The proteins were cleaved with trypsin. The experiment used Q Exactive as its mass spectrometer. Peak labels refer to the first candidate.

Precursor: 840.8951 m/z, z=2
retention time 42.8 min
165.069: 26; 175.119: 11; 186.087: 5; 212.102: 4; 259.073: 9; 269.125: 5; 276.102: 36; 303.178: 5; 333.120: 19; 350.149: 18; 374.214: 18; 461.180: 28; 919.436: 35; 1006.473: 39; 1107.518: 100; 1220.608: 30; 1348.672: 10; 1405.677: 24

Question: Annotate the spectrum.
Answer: y1+ +R 175.119, y2+ +Q 303.178, y3+ +A 374.214, y8+ 919.436, y9+ +S 1006.473, y10+ +T 1107.518, y11+ +I 1220.608, y12+ +Q 1348.672, y13+ +G 1405.677, b2+ +M[Oxidation]Q 276.102, b3+ +G 333.120, b4+ +Q 461.180, b2-CH4SO+ 212.102, b2-NH3+ 259.073, b3-CH4SO+ 269.125, internal QG 186.087

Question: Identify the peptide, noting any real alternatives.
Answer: M[Oxidation]QGQITSGTNC[Carbamidomethyl]IAQR, high, 99%

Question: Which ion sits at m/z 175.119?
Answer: mz=175.119; ion=y1+; description=the last residue (R), charge 1+

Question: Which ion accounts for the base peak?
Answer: The ion observed at m/z 1107.518 is y10+. It represents the last 10 residues (TSGTNCIAQR), charge 1+.

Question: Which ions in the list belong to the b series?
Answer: b2, b3 and b4.

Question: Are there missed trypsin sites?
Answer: There are none.